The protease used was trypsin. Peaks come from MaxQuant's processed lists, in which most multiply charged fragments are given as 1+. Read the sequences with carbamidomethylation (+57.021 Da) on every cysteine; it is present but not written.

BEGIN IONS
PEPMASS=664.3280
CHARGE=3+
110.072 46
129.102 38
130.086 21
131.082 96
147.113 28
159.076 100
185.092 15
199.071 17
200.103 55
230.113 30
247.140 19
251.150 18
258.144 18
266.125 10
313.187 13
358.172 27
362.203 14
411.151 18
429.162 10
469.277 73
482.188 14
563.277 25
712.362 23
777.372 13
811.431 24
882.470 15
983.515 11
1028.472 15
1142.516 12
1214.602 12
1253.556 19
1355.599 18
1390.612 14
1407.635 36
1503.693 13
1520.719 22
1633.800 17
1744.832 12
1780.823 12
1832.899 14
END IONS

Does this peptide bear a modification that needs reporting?
No reportable modification.

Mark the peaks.
110.072 = imm. H | 129.102 = y1-H2O | 130.086 = y1-NH3 | 131.082 = a2 | 147.113 = y1 | 159.076 = b2 | 200.103 = AQ internal | 230.113 = b3 | 251.150 = LH internal | 258.144 = y2-NH3 | 266.125 = HQ internal | 313.187 = AQI internal | 358.172 = b4 | 362.203 = y3 | 563.277 = y5 | 777.372 = y7 | 1028.472 = y9 | 1142.516 = y10 | 1214.602 = b11 | 1253.556 = y11-NH3 | 1390.612 = y12-NH3 | 1407.635 = y12 | 1503.693 = y13-NH3 | 1520.719 = y13 | 1633.800 = y14 | 1744.832 = y15-NH3 | 1832.899 = y16

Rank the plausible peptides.
SAAQILHQNHNVDSNSQK
Est. probability: 99%
Other candidates: n/a

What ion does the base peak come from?
m/z 159.076 corresponds to b2, i.e. the first 2 residues (SA), charge 1+.

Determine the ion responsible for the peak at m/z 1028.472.
m/z 1028.472, ion y9, the last 9 residues (HNVDSNSQK), charge 1+.

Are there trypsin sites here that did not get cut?
The peptide contains none.